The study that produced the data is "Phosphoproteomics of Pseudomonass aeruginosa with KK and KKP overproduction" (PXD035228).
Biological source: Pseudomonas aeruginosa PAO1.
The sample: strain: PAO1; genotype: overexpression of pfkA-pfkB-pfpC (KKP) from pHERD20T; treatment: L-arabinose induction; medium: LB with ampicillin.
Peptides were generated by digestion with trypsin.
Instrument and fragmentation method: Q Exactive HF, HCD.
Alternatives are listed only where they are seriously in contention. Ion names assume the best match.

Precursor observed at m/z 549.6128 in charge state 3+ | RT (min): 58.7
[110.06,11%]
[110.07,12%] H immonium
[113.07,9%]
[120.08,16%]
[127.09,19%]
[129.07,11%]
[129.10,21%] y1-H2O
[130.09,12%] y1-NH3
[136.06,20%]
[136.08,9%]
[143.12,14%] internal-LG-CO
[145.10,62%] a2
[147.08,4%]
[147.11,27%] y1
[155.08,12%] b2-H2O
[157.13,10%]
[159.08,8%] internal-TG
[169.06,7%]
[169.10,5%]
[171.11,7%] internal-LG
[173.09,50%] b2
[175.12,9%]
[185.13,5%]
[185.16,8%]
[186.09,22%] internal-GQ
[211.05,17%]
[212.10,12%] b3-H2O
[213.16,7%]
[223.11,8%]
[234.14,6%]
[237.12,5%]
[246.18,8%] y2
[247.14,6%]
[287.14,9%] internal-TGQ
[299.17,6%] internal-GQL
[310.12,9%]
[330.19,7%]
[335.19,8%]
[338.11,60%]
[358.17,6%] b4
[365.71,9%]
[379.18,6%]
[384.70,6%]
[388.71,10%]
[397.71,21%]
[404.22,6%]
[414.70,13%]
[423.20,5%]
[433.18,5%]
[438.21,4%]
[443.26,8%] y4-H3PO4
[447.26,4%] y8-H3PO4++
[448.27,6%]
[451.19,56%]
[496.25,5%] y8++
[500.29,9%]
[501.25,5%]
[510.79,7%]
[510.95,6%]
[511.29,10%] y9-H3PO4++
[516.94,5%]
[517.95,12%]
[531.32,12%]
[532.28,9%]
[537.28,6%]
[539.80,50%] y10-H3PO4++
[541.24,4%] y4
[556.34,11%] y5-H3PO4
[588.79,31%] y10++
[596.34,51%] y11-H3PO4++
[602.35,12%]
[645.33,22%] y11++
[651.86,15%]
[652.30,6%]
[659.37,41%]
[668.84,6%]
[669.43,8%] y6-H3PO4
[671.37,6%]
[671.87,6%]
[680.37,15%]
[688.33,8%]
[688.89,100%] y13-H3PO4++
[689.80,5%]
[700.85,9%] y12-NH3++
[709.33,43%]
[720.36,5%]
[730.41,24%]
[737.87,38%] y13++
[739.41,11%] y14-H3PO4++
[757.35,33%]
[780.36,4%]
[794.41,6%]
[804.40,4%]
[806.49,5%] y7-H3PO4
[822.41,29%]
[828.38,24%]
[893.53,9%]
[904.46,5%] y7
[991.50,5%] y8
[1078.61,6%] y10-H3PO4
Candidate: ATGQLGQSHLLS[+79.9663]QVK
Confidence in the match: 0.99
Precursor error: -1.4 ppm; Protein match: Large ribosomal subunit protein uL29 (rpmC, Q9HWE3); Protein positions: 33-47; Neutral mass: 1645.817 Da; Stretches of unproven order: A1-T2, G3-Q4, G6-Q7, H9-L11, S12-Q13